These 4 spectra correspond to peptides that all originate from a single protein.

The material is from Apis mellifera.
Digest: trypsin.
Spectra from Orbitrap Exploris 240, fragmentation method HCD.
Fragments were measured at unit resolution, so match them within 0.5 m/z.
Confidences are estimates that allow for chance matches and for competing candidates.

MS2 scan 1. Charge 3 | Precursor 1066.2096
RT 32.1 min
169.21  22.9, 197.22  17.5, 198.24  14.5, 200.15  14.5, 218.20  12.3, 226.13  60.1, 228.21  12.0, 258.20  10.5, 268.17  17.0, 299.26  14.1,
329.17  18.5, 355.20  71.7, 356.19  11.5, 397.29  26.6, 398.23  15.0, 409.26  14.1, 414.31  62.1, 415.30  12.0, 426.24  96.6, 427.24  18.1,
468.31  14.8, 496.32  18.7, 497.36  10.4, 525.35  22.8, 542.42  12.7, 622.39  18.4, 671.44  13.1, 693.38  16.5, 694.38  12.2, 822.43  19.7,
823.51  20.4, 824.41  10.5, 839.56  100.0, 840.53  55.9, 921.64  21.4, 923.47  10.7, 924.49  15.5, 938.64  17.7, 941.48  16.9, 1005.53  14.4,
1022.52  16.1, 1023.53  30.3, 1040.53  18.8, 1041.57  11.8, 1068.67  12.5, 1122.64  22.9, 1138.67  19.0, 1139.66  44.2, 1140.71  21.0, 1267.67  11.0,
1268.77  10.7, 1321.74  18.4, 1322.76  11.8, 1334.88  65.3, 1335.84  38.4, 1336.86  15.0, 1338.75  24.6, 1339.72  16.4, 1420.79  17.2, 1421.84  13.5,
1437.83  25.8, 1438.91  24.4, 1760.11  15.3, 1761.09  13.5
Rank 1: QAASESHETVVQAVPQEAPVAEVPAEQPVAK 99%
Peak annotations: b2 = 200.15; y2 = 218.20; y3-H2O = 299.26; y4-NH3 = 397.29; y4 = 414.31; y4 iso1 = 415.30; y5 = 542.42; y6 = 671.44; b7-H2O = 693.38; b8-H2O = 822.43; y8 = 839.56; b9-H2O = 923.47; b9-NH3 = 924.49; y9 = 938.64; b9 = 941.48; b10-H2O = 1022.52; b10-NH3 or y30(3+) = 1023.53; b10 = 1040.53; b10 iso1 = 1041.57; b11-NH3 = 1122.64; y11 = 1138.67; b11 = 1139.66; b11 iso1 = 1140.71; b12 = 1267.67; b12 iso1 = 1268.77; b13-NH3 = 1321.74; b13-NH3 iso1 = 1322.76; y13 = 1334.88; y13 iso1 = 1335.84; b13 = 1338.75; b13 iso1 = 1339.72; b14 = 1437.83; b14 iso1 = 1438.91; y17 = 1760.11; y17 iso1 = 1761.09

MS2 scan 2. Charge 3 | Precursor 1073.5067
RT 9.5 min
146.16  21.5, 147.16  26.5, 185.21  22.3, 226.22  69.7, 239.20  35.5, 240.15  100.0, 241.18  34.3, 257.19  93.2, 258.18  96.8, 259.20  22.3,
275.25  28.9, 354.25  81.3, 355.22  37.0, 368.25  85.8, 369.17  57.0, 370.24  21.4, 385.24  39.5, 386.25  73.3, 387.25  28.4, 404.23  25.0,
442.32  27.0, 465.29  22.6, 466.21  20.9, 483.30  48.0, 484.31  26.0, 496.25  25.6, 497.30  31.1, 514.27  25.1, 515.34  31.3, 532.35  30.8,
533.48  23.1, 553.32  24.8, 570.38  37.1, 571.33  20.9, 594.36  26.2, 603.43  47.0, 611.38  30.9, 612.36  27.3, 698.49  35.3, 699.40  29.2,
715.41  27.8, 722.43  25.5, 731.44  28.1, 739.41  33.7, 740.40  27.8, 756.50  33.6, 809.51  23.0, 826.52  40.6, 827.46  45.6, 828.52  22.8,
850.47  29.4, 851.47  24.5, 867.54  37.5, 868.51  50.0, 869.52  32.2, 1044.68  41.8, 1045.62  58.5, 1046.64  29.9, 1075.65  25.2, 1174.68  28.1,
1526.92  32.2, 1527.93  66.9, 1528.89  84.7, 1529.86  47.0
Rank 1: LAEQQQQPQQEQQQPQQEGQQQAQEQK 99%
Peak annotations: y1 = 147.16; b2 = 185.21; y2-H2O = 257.19; y2 = 275.25; y3 = 404.23; b4 = 442.32; y4-H2O = 514.27; y4 = 532.35; b5-NH3 = 553.32; b5 = 570.38; y5 = 603.43; b6 = 698.49; y12(2+) = 715.41; y6 = 731.44; b7-NH3 = 809.51; b7 = 826.52; y9 = 1044.68; y18-H2O(2+) = 1075.65; y13 = 1526.92; b26-H2O(2+) = 1527.93

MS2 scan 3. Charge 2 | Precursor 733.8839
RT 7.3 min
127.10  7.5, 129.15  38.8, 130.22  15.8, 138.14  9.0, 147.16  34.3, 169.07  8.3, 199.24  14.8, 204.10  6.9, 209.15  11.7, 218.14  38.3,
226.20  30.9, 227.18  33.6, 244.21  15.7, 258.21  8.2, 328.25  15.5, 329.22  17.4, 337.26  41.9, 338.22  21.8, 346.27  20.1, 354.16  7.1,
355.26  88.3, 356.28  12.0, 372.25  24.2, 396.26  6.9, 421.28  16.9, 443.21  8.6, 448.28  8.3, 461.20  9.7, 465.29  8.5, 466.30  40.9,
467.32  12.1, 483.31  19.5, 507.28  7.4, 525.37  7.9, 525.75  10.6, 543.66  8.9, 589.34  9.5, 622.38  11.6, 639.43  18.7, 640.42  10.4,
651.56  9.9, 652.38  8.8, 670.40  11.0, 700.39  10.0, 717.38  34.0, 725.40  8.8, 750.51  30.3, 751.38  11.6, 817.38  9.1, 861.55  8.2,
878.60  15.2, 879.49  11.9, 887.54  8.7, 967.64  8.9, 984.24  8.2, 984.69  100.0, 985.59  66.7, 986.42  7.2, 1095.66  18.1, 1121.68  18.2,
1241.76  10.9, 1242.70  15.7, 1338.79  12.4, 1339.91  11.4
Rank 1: KPEQPAVQQDQAK 99%
Peak annotations: y1-H2O = 129.15; y1 = 147.16; b2-NH3 = 209.15; y2 = 218.14; b2 = 226.20; y3-H2O = 328.25; y3-NH3 = 329.22; b3-H2O = 337.26; y3 = 346.27; b3 = 355.26; b3 iso1 = 356.28; y4-H2O = 443.21; y4 = 461.20; b4-H2O = 465.29; b4-NH3 = 466.30; b4-NH3 iso1 = 467.32; b4 = 483.31; y5 = 589.34; y6-NH3 = 700.39; y6 = 717.38; b7 = 750.51; b7 iso1 = 751.38; b8-NH3 = 861.55; b8 = 878.60; y8 = 887.54; y9 = 984.69; y9 iso1 = 985.59; b10 = 1121.68; y11 = 1241.76; y12 = 1338.79; y12 iso1 = 1339.91

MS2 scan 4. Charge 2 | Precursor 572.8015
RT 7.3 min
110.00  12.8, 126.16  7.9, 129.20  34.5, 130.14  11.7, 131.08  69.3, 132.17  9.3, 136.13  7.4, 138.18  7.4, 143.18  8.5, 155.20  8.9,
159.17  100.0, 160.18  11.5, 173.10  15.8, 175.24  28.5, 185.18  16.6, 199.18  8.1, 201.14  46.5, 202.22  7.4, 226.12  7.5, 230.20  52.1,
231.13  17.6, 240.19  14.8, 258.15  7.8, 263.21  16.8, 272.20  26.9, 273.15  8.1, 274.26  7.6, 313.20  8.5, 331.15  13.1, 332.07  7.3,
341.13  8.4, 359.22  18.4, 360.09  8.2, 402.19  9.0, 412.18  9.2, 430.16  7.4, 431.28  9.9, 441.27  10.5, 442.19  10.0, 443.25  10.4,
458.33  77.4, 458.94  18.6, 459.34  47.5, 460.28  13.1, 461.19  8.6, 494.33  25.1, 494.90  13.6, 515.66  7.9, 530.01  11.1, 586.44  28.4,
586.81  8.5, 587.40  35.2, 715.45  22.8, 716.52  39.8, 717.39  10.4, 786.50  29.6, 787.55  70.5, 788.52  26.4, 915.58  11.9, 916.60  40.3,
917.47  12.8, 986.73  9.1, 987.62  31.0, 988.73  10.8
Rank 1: SAAEAEKPSVR 99%
Peak annotations: a2 = 131.08; b2 = 159.17; y1 = 175.24; b3 = 230.20; y2 = 274.26; a4 = 331.15; b4-H2O = 341.13; b4 = 359.22; b5-H2O = 412.18; b5 = 430.16; y4-NH3 = 441.27; y4 = 458.33; y5 = 586.44; y6 = 715.45; y7 = 786.50; y8 = 915.58; y9 = 986.73

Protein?
Neurofilament heavy polypeptide (LOC725960, A0A7M7FZR7).

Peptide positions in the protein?
SAAEAEKPSVR (76-86), LAEQQQQPQQEQQQPQQEGQQQAQEQK (126-152), QAASESHETVVQAVPQEAPVAEVPAEQPVAK (170-200), KPEQPAVQQDQAK (296-308).

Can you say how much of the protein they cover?
Residue count: 82 covered of 491 total (17%).